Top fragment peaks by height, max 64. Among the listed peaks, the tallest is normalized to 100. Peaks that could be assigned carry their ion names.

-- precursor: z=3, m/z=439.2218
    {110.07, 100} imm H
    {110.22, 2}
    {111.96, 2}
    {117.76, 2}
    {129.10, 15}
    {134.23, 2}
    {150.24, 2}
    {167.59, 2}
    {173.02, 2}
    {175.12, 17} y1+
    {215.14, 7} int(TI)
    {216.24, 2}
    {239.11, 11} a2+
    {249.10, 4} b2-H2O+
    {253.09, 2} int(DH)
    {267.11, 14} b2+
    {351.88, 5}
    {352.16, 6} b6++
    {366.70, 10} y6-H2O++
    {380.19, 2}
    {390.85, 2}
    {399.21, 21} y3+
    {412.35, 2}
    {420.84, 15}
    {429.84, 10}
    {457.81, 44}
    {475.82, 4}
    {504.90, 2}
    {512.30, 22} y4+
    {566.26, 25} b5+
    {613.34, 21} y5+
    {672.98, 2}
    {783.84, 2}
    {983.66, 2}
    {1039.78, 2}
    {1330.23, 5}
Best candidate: HEIADHTISHR (confidence 99%)
Modifications: none; Chemical formula: C55H86N20O18; Calculated monoisotopic mass: 1314.6429 Da; Precursor mass error: +0.5 ppm; Backbone bonds with an ion: 6 of 10; Taxon: Exaiptasia diaphana

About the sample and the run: Sample organism: Exaiptasia diaphana. The digesting enzyme was trypsin. Fragment m/z values are singly charged equivalents where a charge could be assigned, and as recorded otherwise.